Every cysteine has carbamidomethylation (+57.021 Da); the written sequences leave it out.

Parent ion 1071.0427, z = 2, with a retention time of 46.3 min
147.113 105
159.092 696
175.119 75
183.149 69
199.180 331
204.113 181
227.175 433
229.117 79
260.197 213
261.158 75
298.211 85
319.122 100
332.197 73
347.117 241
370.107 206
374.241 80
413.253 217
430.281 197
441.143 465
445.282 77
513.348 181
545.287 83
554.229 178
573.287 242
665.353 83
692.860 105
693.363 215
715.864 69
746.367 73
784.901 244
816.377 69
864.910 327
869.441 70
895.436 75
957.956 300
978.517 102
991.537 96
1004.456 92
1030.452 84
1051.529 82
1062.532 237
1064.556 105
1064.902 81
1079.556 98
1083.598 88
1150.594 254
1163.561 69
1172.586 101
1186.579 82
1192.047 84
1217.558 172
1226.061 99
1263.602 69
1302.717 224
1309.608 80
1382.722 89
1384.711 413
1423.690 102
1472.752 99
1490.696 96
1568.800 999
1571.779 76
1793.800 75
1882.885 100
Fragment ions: 147.113 [y1]; 260.197 [y2]; 665.353 [y5]; 978.517 [y8]; 1079.556 [y9]; 1150.594 [y10]; 1384.711 [y12]; 692.860 [y12++]; 1568.800 [y14]; 784.901 [y14++]; 864.910 [y15++]; 957.956 [y16++]; 227.175 [b2]; 413.253 [b3]; 573.287 [b4]; 1062.532 [b9]; 1163.561 [b10]; 199.180 [a2]; 545.287 [a4]; 261.158 [int LF]; 319.122 [int WC-CO]; 347.117 [int WC]; 159.092 [imm W]
Sequences that fit: {"ILWCPSPHATAELFEELK": "secure, 99%"}
Molecular formula: C99H149N23O28S; Calculated monoisotopic mass: 2140.0663 Da; Error: +2.1 ppm; Taxon: Homo sapiens; Measured neutral mass: 2140.071 Da; Order not fixed by the main ion series: P5-S6, P7-H8, A11-L13, F14-E16

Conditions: The sample analysed here came from Homo sapiens. Conditions of this sample: run type: fraction series; strain: Hep3B; material: cells; health: hepatocellular carcinoma; method: Q Exactive, data-dependent LC-MS/MS; fraction: fraction 14. Dissociation method: HCD.